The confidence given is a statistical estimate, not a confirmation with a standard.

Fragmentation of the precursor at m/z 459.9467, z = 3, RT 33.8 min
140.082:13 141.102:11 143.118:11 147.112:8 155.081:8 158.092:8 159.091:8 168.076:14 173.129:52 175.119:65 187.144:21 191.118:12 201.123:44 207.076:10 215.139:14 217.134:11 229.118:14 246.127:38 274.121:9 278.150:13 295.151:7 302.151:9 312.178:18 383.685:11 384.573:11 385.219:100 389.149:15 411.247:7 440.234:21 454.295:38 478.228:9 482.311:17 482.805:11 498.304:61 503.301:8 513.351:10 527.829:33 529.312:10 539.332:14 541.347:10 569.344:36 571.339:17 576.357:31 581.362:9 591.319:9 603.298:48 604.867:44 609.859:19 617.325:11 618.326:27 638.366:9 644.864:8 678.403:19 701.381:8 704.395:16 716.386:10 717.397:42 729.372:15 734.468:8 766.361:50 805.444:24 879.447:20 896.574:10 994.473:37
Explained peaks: none
Possible peptides: unidentified

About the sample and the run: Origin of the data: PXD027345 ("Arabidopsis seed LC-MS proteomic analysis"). Material from Arabidopsis thaliana was analysed. Recorded for this sample: strain: Columbia-0; material: germinating seeds; genotype: wild type; extract: total protein, chloroform/methanol precipitation, tryptic digest. Proteolytic enzyme: trypsin. Acquisition details: instrument Q Exactive HF, fragmentation HCD.